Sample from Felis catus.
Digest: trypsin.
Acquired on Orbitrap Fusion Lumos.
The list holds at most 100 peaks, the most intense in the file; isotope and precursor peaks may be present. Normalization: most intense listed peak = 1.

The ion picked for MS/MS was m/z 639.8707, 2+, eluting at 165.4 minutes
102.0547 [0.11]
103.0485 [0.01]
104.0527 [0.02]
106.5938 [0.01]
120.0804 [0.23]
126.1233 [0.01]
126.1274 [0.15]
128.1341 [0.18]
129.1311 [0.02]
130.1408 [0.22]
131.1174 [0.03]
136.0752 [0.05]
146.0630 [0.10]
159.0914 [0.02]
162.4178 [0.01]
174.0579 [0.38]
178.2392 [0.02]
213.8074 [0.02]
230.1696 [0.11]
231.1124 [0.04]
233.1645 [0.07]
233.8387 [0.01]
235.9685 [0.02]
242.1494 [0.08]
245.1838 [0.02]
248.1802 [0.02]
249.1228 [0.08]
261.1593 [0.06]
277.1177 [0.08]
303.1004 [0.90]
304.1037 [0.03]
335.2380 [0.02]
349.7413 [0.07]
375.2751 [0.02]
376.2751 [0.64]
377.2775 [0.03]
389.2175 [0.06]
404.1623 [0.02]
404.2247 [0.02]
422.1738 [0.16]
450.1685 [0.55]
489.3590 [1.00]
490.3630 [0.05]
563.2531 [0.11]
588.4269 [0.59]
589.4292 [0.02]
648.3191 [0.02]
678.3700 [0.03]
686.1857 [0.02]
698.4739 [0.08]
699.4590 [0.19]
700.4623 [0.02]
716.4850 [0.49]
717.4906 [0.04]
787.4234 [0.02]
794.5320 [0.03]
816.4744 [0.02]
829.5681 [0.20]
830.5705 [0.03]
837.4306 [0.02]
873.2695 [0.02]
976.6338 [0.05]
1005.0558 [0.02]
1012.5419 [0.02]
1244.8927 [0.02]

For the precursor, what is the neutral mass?
1277.727 Da, which is the difference m/z − 1.00728 multiplied by 2.

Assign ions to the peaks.
y1 +K[TMT6plex]: 376.2751
y2 +L: 489.3590
y3 +V: 588.4269
y4 +Q: 716.4850
y5 +L: 829.5681
y6 +F: 976.6338
b1 +[Acetyl]-M: 174.0579
b2 +E: 303.1004
b3 +F: 450.1685
b4 +L: 563.2531
y4-H2O: 698.4739
y4-NH3: 699.4590
a1: 146.0630
a3: 422.1738
internal-FL-CO: 233.1645
internal-LQ: 242.1494
internal-EF-CO: 249.1228
internal-FL: 261.1593
internal-EF: 277.1177
internal-FLQ: 389.2175
immonium E: 102.0547
immonium M: 104.0527
immonium F: 120.0804
whole tag: 230.1696
tag reporter: 126.1233
tag reporter: 126.1274
tag reporter: 128.1341
tag reporter: 129.1311
tag reporter: 130.1408
b2 iso1: 304.1037
y1 iso1: 377.2775
y2 iso1: 490.3630
y3 iso1: 589.4292
y4-NH3 iso1: 700.4623
y4 iso1: 717.4906
y5 iso1: 830.5705

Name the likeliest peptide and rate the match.
[Acetyl]-MEFLQVLK[TMT6plex] 99%

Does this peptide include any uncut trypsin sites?
None.

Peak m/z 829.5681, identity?
At m/z 829.5681 the ion is y5, which denotes the last 5 residues (LQVLK), charge 1+.

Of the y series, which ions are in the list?
y1, y2, y3, y4, y5 and y6.